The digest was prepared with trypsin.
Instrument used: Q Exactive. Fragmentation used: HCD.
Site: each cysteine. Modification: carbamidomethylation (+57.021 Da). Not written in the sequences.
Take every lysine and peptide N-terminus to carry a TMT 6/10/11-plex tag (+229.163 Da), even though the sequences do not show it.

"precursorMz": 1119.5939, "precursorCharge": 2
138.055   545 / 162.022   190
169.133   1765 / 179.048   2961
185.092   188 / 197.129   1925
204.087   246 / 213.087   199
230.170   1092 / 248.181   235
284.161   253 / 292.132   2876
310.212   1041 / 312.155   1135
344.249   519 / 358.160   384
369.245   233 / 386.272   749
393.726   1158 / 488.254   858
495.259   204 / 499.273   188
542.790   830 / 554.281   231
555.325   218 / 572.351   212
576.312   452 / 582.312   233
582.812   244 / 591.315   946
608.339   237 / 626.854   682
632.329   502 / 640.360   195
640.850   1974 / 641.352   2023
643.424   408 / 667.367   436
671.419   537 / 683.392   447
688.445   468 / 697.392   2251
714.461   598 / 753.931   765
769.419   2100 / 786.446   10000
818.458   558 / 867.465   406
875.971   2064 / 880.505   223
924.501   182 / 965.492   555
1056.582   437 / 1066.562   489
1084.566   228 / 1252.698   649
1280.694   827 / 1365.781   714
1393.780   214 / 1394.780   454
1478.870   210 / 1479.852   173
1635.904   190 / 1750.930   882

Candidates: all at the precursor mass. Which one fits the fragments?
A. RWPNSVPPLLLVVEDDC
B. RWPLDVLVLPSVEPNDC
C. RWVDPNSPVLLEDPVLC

C, i.e. RWVDPNSPVLLEDPVLC. Matching the b and y ions to the spectrum gives 3 for A, 3 for B and 19 for C.

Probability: 0.99
Fragment ions:
786.45  b4+
179.05  y1+
292.13  y2+
697.39  b10++
769.42  b4-NH3+
875.97  b13++
641.35  b9++ M+1
640.85  b9++
197.13  PV internal
169.13  PV-CO internal
312.16  VDP internal
230.17  whole tag
310.21  PVL internal
591.32  b8++
1750.93  b13+
488.25  y4+
1280.69  b9+
753.93  b11++
386.27  b1+
1365.78  a10+
1252.70  a9+
818.46  b12++
671.42  b3+
1066.56  b7-H2O+
1056.58  a7+
667.37  PVLLED internal
643.42  a3+
358.16  LED internal
284.16  SPV internal
582.81  b8-H2O++ M+1
608.34  PNSPVL internal
582.31  b8-H2O++
1084.57  b7+
555.33  b2-NH3+
1393.78  b10+
572.35  b2+
495.26  PNSPV internal
213.09  DP internal
1635.90  b12+
185.09  SP internal
924.50  b14++